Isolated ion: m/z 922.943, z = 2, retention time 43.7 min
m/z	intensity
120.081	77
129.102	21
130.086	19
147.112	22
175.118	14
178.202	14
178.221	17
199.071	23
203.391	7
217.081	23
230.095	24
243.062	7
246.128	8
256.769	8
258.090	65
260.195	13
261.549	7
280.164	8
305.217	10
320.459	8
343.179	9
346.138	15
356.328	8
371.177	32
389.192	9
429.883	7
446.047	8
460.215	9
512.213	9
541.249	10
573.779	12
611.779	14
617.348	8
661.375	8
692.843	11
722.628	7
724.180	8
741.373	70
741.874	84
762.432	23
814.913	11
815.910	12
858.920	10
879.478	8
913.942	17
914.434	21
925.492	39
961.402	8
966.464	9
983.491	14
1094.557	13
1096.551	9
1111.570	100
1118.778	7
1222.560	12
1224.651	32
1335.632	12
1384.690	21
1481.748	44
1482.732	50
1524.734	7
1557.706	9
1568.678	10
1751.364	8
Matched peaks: y1 at 147.112 | y2 at 260.195 | y5 at 661.375 | y6 at 762.432 | y7 at 925.492 | y8 at 1111.570 | y9 at 1224.651 | y10 at 1384.690 | y10^2 at 692.843 | y11 at 1481.748 | y11^2 at 741.373 | y12^2 at 814.913 | b2 at 217.081 | y1-18 at 129.102 | y1-17 at 130.086 | y8-17 at 1094.557 | b2-18 at 199.071 | b3-18 at 346.138 | b12-17 at 1568.678 | precursor-18^2 at 913.942 | precursor-17^2 at 914.434 | PC[Carbamidomethyl]-28 internal at 230.095 | PC[Carbamidomethyl] internal at 258.090 | PC[Carbamidomethyl]I internal at 371.177 | imm F at 120.081 | y11^2 13C at 741.874
Call: ESFPC[Carbamidomethyl]IWYTRNMIK [high]
Elemental formula: C84H125N21O22S2
Calculated monoisotopic mass: 1843.8749 Da
Share of listed intensity explained: 67%
Bonds covered: 10 of 13
Observed mass: 1843.871 Da
Residues whose order the peaks leave open: E1-S2, R10-M12

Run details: Sample conditions: run type: standard. Fragmentation used: HCD. Sample: chemically synthesised peptides.